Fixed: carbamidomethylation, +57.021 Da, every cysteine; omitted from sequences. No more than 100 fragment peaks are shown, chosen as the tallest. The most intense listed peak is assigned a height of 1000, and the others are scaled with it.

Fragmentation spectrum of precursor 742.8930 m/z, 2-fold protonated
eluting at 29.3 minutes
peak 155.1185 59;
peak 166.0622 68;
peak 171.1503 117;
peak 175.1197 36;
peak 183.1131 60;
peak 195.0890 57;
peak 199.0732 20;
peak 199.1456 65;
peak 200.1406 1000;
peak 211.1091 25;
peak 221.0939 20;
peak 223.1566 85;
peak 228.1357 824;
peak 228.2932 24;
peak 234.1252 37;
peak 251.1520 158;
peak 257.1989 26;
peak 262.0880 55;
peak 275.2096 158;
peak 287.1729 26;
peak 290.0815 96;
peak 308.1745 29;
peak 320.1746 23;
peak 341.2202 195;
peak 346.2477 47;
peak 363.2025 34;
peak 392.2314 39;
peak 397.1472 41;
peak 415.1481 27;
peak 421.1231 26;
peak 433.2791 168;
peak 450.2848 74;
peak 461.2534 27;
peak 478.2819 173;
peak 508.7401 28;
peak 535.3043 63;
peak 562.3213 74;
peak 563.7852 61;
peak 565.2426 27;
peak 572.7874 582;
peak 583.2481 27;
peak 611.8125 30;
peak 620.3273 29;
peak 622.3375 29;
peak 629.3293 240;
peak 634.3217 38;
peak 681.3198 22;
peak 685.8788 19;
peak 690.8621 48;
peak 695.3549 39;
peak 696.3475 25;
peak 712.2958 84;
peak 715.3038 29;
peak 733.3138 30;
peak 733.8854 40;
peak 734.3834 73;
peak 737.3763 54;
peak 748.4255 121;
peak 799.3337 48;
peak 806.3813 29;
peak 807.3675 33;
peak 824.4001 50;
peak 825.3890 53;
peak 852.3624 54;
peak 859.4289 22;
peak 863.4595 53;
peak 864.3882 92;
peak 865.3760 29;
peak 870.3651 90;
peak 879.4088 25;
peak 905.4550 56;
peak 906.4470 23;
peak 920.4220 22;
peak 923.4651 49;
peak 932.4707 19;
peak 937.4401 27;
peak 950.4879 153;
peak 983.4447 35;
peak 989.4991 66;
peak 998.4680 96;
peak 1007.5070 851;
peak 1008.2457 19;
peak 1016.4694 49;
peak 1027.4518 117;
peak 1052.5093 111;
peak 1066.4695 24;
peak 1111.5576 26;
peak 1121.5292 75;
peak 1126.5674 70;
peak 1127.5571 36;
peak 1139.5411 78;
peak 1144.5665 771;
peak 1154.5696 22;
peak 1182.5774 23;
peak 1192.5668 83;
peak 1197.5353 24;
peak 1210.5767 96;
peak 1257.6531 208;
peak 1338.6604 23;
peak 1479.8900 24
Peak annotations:
275.2096,y(2) +KK
346.2477,y(3) +A
433.2791,y(4) +S
562.3213,y(5) +E
748.4255,y(7) +SV
863.4595,y(8) +D
950.4879,y(9) +S
1007.5070,y(10) +G
1144.5665,y(11) +H
572.7874,y(11)²⁺
1257.6531,y(12) +I
629.3293,y(12)²⁺
685.8788,y(13)²⁺ +I
228.1357,b(2) +NI
341.2202,b(3) +I
478.2819,b(4) +H
535.3043,b(5) +G
622.3375,b(6) +S
824.4001,b(8) +DS
923.4651,b(9) +V
1052.5093,b(10) +E
1139.5411,b(11) +S
1210.5767,b(12) +A
257.1989,y(2)-H2O
932.4707,y(9)-H2O
989.4991,y(10)-H2O
1126.5674,y(11)-H2O
563.7852,y(11)-H2O²⁺
620.3273,y(12)-H2O²⁺
211.1091,b(2)-NH3
461.2534,b(4)-NH3
806.3813,b(8)-H2O
807.3675,b(8)-NH3
905.4550,b(9)-H2O
906.4470,b(9)-NH3
1121.5292,b(11)-H2O
1192.5668,b(12)-H2O
200.1406,a(2)
450.2848,a(4)
1182.5774,a(12)
733.8854,precursor-H2O²⁺
734.3834,precursor-NH3²⁺
195.0890,int. HG
223.1566,int. IH-CO
251.1520,int. IH
287.1729,int. SAK
308.1745,int. IHG
397.1472,int. HGSD
Leading candidate: NIIHGSDSVESAKK
Assignment confidence: 99%
PTMs: none
Chemical formula: C62H105N19O23
Precursor mass error: +5.6 ppm
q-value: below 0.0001
Organism: Bombyx mori
Neutral mass: 1483.771 Da

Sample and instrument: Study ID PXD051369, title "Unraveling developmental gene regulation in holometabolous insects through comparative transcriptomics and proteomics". The material is from Bombyx mori. Experimental condition: material: whole animal; time: egg, freshly laid (white); stage: egg. Digested with trypsin. Spectra from Orbitrap Exploris 480, fragmentation method HCD.